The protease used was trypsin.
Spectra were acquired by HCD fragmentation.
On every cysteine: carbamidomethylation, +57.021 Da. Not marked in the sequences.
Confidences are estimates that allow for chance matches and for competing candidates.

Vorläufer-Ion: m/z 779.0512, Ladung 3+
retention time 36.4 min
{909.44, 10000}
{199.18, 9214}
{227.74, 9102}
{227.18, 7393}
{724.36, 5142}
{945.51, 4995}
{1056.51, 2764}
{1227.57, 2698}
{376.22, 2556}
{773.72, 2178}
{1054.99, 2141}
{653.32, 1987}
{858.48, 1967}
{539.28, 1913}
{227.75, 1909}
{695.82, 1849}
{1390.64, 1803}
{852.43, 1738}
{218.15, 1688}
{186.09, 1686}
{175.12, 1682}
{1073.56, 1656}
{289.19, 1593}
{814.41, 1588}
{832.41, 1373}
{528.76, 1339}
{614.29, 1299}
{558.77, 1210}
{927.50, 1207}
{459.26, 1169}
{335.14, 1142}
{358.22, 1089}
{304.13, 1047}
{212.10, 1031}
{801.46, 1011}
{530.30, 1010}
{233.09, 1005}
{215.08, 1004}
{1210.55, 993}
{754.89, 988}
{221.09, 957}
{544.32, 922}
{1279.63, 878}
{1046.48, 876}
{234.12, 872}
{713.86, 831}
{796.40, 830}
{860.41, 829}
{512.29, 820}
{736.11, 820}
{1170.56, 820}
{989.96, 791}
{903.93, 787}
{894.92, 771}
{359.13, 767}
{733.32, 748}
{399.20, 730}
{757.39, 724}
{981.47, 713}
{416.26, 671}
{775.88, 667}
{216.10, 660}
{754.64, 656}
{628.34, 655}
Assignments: 218.15 = y2 +AK; 289.19 = y3 +A; 376.22 = y4 +S; 539.28 = y5 +Y; 653.32 = y6 +N; 724.36 = y7 +A; 852.43 = y8 +Q; 909.44 = y9 +G; 1056.51 = y10 +F; 528.76 = y10(2+); 1170.56 = y11 +N; 1227.57 = y12 +G; 614.29 = y12(2+); 1390.64 = y13 +Y; 695.82 = y13(2+); 1054.99 = y21(2+); 227.18 = b2 +II; 358.22 = b3 +M; 459.26 = b4 +T; 530.30 = b5 +A; 945.51 = b10; 1279.63 = b13 +YGN; 1210.55 = y12-NH3; 894.92 = y18-NH3(2+); 1046.48 = y21-NH3(2+); 512.29 = b5-H2O; 757.39 = b8-H2O; 814.41 = b9-H2O; 927.50 = b10-H2O; 199.18 = a2; 186.09 = internal GQ; 215.08 = internal MT-H2O; 216.10 = internal ASG; 221.09 = internal YG; 233.09 = internal MT; 304.13 = internal MTA; 335.14 = internal YGN
Best match: IIMTASASGIYGNFGQANYSAAK (prob. 0.99)
Calculated mass: 2334.1314 Da; Intensity explained: 69%; Cleavages seen: 16 of 22; Neutral mass: 2334.132 Da; Residues the ladder does not order: S6-I10, A22-K23